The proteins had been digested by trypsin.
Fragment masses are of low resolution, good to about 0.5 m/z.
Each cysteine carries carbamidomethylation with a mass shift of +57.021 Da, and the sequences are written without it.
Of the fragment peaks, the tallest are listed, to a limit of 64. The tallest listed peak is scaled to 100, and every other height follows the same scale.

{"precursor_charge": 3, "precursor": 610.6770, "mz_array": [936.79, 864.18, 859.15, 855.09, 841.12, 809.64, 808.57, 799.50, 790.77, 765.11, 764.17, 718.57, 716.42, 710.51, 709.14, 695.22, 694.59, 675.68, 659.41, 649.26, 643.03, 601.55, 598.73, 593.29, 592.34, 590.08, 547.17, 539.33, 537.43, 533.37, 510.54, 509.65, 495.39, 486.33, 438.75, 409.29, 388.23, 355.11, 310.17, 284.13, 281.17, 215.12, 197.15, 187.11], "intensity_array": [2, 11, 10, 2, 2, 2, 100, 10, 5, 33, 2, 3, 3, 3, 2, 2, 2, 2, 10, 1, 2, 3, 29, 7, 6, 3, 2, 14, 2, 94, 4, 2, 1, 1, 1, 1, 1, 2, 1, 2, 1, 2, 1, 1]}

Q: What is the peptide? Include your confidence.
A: LTSPNPFHLIYSILSK
Confidence in the match: confident

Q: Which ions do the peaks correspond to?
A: 547.17: y_5 | 710.51: y_6 | 659.41: y_11 2+ | 716.42: y_12 2+ | 765.11: y_13 2+ | 510.54: y_13 3+ | 808.57: y_14 2+ | 539.33: y_14 3+ | 859.15: y_15 2+ | 215.12: b_2 | 592.34: b_6-H2O | 593.29: b_6-NH3